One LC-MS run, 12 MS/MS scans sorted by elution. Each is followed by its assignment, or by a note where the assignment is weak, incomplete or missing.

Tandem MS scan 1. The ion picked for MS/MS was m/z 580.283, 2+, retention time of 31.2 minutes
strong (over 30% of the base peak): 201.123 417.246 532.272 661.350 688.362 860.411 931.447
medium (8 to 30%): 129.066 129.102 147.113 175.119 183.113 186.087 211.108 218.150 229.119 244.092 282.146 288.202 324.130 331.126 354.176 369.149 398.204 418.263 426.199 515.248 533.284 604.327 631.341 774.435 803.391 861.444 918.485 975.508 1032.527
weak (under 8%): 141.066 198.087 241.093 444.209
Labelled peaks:
ion	m/z
y1	175.12
y2	288.20
y3	417.25
y4	532.27
y5	631.34
y6	688.36
y7	803.39
y8	860.41
y9	931.45
b2	229.12
y4-17	515.25
b2-18	211.11
b3-18	282.15
a2	201.12
AG internal	129.07
AGD internal	244.09
Interpretation: EVAGDGVN(+0.98)EIR
Probability: 99%
Theoretical neutral mass: 1158.5517 Da
Intensity explained: 55%
Residues the ladder does not order: E1-V2

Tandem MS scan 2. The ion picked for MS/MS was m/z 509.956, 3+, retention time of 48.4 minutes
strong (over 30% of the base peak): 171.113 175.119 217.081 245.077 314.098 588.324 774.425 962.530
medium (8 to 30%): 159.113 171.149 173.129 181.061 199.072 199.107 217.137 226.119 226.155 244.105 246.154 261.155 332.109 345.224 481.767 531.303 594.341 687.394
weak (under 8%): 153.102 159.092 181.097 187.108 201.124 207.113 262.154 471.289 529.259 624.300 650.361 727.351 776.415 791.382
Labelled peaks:
ion	m/z
y2	261.16
y5	624.30
y8	962.53
y8^2	481.77
y10^2	594.34
Interpretation: AAPTPKPLKDTFNK
Probability: 75%

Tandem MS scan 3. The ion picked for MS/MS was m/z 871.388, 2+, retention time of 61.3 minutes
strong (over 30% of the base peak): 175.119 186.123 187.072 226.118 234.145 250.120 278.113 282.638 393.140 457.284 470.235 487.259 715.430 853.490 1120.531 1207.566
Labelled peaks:
ion	m/z
y2	234.15
y10	1120.53
y11	1207.57
b2	278.11
b3	393.14
a2	250.12
Interpretation: NYDAASVQEAC(+57.02)DAISK
Probability: 90%
Theoretical neutral mass: 1740.7625 Da
Intensity explained: 38%
Residues the ladder does not order: N1-Y2, V7-I14, S15-K16

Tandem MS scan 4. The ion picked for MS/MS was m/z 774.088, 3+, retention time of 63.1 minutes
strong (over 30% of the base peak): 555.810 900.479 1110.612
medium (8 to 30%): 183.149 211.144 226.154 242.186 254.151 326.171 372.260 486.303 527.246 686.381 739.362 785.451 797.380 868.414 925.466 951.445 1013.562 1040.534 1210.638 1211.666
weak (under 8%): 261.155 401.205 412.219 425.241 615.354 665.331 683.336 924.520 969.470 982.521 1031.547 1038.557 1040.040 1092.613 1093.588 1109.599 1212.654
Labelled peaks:
ion	m/z
y3	372.26
y4	486.30
y6	686.38
y7	785.45
y8	900.48
y9	1013.56
y10	1110.61
y10^2	555.81
y11	1211.67
y21^2	1040.04
b2	242.19
b10	924.52
b11	1038.56
b12	1109.60
b13	1210.64
y10-18	1092.61
y10-17	1093.59
PL-28 internal	183.15
PL internal	211.14
KP internal	226.15
PGV internal	254.15
PLD internal	326.17
PGVGT internal	412.22
PLDV internal	425.24
PGVGTN(+0.98) internal	527.25
y21^2+i	1040.53
Interpretation: LKPGVGTN(+0.98)GVNATPLDVAENPKK
Probability: 80%

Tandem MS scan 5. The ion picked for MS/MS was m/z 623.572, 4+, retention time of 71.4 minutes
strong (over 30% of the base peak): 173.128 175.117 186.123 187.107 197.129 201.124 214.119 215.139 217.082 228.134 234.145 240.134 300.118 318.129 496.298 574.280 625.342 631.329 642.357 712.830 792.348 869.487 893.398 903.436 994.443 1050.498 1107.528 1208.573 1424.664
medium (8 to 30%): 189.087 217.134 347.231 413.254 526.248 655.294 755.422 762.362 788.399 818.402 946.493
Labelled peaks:
ion	m/z
y2	234.15
y4	526.25
y5	655.29
y6	792.35
y7	893.40
y8	994.44
y9	1107.53
y10	1208.57
y12	1424.66
y12^2	712.83
y13^2	762.36
b4	413.25
b6	642.36
b8	869.49
b2-17	240.13
VT-28 internal	173.13
NV-28 internal	186.12
VS internal	187.11
SE-28 internal	189.09
TI-18 internal	197.13
VT internal	201.12
NV internal	214.12
TI internal	215.14
SE internal	217.08
IN internal	228.13
SET-18 internal	300.12
SET internal	318.13
Interpretation: AK(+57.02)GVTQINVVSETITTHEYESK
Probability: 75%
Lower-ranked matches: (+57.02)-AKGVTQINVVSETITTHEYESK (confidence 10%)
Same sequence; the site is what is uncertain.

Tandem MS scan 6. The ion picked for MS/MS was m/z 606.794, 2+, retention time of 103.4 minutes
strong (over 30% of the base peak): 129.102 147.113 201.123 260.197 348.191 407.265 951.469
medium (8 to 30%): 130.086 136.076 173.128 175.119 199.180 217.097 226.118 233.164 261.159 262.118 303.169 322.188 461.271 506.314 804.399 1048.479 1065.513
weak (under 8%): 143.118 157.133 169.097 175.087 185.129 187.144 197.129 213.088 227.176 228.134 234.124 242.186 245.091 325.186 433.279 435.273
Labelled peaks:
ion	m/z
y1	175.12
y2	322.19
y3	435.27
y4	506.31
y7	804.40
y8	951.47
y9	1065.51
b2	262.12
y9-17	1048.48
b2-17	245.09
a2	234.12
Interpretation: FNFD(-18.01)SNALFR
Probability: 45%
Lower-ranked matches: FNFDS(-18.01)NALFR (confidence 40%)
Same sequence; the site is what is uncertain.

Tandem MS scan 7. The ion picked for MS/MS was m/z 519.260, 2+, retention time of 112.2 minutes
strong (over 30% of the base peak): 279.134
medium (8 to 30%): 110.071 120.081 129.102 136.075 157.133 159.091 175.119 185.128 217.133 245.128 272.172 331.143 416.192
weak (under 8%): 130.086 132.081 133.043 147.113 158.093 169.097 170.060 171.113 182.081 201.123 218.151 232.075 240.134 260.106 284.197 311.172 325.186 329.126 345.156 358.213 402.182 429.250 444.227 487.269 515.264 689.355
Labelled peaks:
ion	m/z
y1	182.08
y2	279.13
b2	185.13
b3	284.20
b4	444.23
b5	515.26
a2	157.13
a5	487.27
AP internal	169.10
AV internal	171.11
PF-28 internal	217.13
C(+57.02)A internal	232.08
PF internal	245.13
VC(+57.02) internal	260.11
C(+57.02)AP internal	329.13
AVC(+57.02) internal	331.14
AVC(+57.02)A internal	402.18
immonium F	120.08
immonium C(cam)	133.04
immonium Y	136.08
Interpretation: LAVC(+57.02)APFPY
Probability: 99%
Theoretical neutral mass: 1036.5052 Da
Intensity explained: 61%
Residues the ladder does not order: L1-A2, P6-F7

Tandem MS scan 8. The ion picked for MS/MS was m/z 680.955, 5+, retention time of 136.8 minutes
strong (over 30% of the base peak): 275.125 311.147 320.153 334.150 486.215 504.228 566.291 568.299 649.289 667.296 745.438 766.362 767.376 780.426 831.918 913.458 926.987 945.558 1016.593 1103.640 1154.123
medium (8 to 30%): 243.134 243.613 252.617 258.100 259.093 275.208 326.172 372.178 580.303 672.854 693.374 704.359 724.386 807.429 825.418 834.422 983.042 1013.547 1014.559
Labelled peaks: nothing assigned
Interpretation: no peptide assigned

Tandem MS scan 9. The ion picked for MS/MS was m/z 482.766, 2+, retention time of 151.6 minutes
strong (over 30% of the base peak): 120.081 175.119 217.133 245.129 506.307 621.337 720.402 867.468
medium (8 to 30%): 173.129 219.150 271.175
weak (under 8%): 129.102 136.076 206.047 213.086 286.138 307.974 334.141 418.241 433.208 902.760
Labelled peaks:
ion	m/z
y1	175.12
y4	506.31
y5	621.34
y6	720.40
y7	867.47
b2	245.13
y2-17	271.18
y3-17	418.24
a2	217.13
VDA internal	286.14
DAF internal	334.14
FVDA internal	433.21
immonium F	120.08
Interpretation: PFVDAFLR
Probability: 99%
Theoretical neutral mass: 963.5178 Da
Intensity explained: 89%
Residues the ladder does not order: A5-L7

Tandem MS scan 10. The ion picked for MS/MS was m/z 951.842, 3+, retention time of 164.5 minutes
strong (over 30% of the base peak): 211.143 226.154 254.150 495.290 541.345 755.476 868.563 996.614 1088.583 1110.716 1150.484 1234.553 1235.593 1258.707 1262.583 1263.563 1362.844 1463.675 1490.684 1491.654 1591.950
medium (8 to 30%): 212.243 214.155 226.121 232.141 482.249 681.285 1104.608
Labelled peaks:
ion	m/z
y2	232.14
y5	541.35
y7	755.48
y8	868.56
y9	996.61
y13	1362.84
b11	1262.58
b13	1490.68
PGV internal	254.15
PGVLQ internal	495.29
Interpretation: SDSERPDQFSLPMPGVLQLTLPLVGR as its M+1 isotope
Probability: 85%
Theoretical neutral mass: 2851.4902 Da
Intensity explained: 48%
Residues the ladder does not order: S1-L11, P12-M13, P14-L17, T20-L21, P22-V24, G25-R26

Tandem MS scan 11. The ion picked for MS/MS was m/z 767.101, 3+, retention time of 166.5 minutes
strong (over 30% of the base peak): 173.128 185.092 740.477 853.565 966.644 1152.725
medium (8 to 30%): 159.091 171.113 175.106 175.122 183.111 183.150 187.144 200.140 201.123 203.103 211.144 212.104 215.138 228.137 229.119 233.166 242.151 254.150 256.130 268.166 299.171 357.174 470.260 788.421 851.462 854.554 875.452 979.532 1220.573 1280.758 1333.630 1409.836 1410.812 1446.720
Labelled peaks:
ion	m/z
y1	175.12
y6	740.48
y7	853.57
y8	966.64
y9	1152.73
y10	1280.76
y11	1409.84
b2	203.10
b12	1333.63
b13	1446.72
b2-18	185.09
b3-18	256.13
b4-18	357.17
b5-18	470.26
a2	175.11
GI internal	171.11
LP-28 internal	183.15
TL-28 internal	187.14
LP internal	211.14
TL internal	215.14
immonium W	159.09
Interpretation: TTATLMTGIEQWLLPK(+57.02)LGIR
Probability: 35%

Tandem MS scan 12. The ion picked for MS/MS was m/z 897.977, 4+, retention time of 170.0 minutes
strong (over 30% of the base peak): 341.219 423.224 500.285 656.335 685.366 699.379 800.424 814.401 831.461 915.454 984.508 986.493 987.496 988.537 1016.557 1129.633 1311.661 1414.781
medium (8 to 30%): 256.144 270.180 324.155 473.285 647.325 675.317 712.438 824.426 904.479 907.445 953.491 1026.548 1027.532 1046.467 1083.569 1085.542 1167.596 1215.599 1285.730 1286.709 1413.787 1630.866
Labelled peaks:
ion	m/z
y4	473.29
y6	699.38
y7	800.42
y8	915.45
y9	986.49
y10	1085.54
y12	1311.66
y12^2	656.34
b3	324.16
b4	423.22
b15^2	824.43
b19^2	1026.55
y12-18^2	647.33
y9+i	987.50
Interpretation: PEPVPTLTLEAIRDDASVFLLPEVADTPENALR
Probability: 90%
Theoretical neutral mass: 3587.8723 Da
Intensity explained: 38%
Residues the ladder does not order: P1-P3, P5-D15, A16-F19, P22-E23, P28-E29, N30-R33

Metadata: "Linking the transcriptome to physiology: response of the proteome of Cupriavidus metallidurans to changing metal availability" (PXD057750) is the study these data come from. Material from Cupriavidus metallidurans CH34 was analysed. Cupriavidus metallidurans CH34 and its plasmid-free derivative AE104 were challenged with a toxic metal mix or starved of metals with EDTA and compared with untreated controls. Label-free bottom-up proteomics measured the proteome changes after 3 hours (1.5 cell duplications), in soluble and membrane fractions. Recorded for this sample: medium: Tris-buffered mineral salt medium with sodium gluconate. Digestion was done with trypsin. Acquired on Orbitrap Exploris 480 with HCD.